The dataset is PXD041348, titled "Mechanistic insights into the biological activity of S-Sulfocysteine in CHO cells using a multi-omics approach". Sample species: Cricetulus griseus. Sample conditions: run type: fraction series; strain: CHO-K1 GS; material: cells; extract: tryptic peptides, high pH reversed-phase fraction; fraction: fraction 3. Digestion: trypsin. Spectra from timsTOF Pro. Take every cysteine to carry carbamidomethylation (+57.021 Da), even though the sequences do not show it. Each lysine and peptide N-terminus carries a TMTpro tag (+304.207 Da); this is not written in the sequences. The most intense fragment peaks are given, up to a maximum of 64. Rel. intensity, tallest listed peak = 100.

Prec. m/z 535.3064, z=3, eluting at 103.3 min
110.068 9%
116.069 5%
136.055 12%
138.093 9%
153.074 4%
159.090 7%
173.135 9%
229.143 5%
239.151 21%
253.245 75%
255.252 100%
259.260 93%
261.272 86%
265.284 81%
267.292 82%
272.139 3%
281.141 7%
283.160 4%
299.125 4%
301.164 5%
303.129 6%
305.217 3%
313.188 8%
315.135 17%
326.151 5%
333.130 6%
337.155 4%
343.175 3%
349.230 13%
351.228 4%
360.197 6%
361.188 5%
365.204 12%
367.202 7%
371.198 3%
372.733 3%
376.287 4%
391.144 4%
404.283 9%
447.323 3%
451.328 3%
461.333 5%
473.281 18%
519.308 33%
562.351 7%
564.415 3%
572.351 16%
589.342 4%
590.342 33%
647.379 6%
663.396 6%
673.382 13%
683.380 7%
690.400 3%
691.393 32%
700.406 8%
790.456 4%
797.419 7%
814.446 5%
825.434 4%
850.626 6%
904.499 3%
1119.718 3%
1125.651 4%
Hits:
1) VDATVNQVLANR	99%
Chemical formula: C62[13C]7H119N19[15N]2O22
Theoretical neutral mass: 1602.9014 Da
Explained intensity: 22%
Cleavages seen: 9 of 11
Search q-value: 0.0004
Peptide ends: one end was not made by the enzyme
Order taken from the database: A10-R12
Fragment ions:
360.197,y3+ +ANR
473.281,y4+ +L
572.351,y5+ +V
700.406,y6+ +Q
814.446,y7+ +N
404.283,b1+ +V
519.308,b2+ +D
590.342,b3+ +A
691.393,b4+ +T
790.456,b5+ +V
904.499,b6+ +N
272.139,y2-NH3+
343.175,y3-NH3+
683.380,y6-NH3+
797.419,y7-NH3+
673.382,b4-H2O+
376.287,a1+
562.351,a3+
663.396,a4+